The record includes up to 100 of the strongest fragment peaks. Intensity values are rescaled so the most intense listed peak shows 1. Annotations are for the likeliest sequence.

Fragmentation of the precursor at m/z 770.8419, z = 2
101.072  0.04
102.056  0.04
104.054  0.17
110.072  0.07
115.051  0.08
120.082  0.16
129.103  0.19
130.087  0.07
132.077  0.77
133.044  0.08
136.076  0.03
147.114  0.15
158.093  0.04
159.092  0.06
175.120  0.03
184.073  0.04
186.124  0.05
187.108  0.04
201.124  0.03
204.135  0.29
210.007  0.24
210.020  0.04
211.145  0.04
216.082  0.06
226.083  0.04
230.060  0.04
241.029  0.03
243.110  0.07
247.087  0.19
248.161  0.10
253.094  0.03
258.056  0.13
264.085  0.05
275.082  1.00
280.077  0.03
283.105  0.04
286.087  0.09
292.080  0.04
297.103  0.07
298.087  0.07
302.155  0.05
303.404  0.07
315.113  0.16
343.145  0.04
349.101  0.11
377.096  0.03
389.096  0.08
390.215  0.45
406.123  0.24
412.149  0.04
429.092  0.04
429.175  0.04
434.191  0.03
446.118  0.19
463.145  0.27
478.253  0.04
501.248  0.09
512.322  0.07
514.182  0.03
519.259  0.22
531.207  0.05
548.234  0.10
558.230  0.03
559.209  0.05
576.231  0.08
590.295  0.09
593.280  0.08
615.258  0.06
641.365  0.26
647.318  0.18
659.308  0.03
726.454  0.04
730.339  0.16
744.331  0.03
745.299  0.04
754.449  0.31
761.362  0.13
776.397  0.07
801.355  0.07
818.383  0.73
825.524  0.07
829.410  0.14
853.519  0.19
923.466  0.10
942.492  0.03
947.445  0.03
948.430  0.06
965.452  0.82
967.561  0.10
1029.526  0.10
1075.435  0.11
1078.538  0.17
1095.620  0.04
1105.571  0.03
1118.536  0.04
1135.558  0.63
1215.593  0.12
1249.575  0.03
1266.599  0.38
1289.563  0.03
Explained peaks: y1 147.114, y2 204.135, y3 390.215, y4 519.259, y5 590.295, y6 647.318, y7 761.362, y8 818.383, y9 965.452, y10 1078.538, y11 1135.558, y12 1266.599, b2 275.082, b3 406.123, b4 463.145, b5 576.231, y1-H2O 129.103, y1-NH3 130.087, y2-H2O 186.124, y2-NH3 187.108, y4-H2O 501.248, y7-NH3 744.331, y8-NH3 801.355, y9-H2O 947.445, y9-NH3 948.430, y11-NH3 1118.536, y12-NH3 1249.575, b2-NH3 258.056, b3-NH3 389.096, b4-NH3 446.118, b5-NH3 559.209, a2 247.087, a5 548.234, int. NGA 243.110, int. C[+57.0215]M-CO 264.085, int. C[+57.0215]M 292.080, int. MGL 302.155, int. C[+57.0215]MG 349.101, imm(E) 102.056, imm(M) 104.054, imm(F) 120.082, imm(C(cam)) 133.044, imm(W) 159.092
What it could be:
1. NC[+57.0215]MGLFGNGAEWGK - 0.99
Matched intensity: 62% | Cleavages seen: 12 of 13 | Protein match: Probable cytochrome P450 12c1, mitochondrial (Cyp12c1, Q9VVR9)

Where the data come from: The sample originates from Drosophila melanogaster. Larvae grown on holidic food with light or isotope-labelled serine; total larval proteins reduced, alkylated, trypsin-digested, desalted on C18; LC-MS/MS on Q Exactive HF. Proteins were cut into peptides with trypsin. The data were collected using HCD fragmentation.